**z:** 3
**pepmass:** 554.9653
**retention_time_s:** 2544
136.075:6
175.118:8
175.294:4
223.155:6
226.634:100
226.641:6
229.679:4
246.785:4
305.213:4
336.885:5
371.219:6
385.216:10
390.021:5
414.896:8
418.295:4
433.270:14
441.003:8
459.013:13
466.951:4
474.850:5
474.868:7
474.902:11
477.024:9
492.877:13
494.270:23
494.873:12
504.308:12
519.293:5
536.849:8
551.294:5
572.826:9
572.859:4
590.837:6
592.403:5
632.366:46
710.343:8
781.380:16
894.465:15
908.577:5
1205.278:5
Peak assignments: y1 175.12 | y4 494.27 | y6 710.34 | y7 781.38 | y8 894.47 | b1 433.27 | b2 504.31 | b3 632.37 | b4++ 385.22 | imm Y 136.08 | tag ion 305.21
Top hit: (tmtpro)-QAQHLATDVGYR
Match probability: 99%
Modifications: a TMTpro tag on the N-terminus | Elemental formula: C66[13C]7H116N20[15N]2O22 | Precursor error: -4.2 ppm | Intensity explained: 36% | Bond coverage: 8 of 11 | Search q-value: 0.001 | Protein: Nebulin-related-anchoring protein (Nrap, Q80XB4) | Organism: Mus musculus | Precursor neutral mass: 1661.874 Da

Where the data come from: Source organism: Mus musculus. Recorded for this sample: material: tibialis anterior muscle; fraction: 54. The digest was prepared with trypsin. Precursors were fragmented using HCD; instrument: Orbitrap Exploris 480.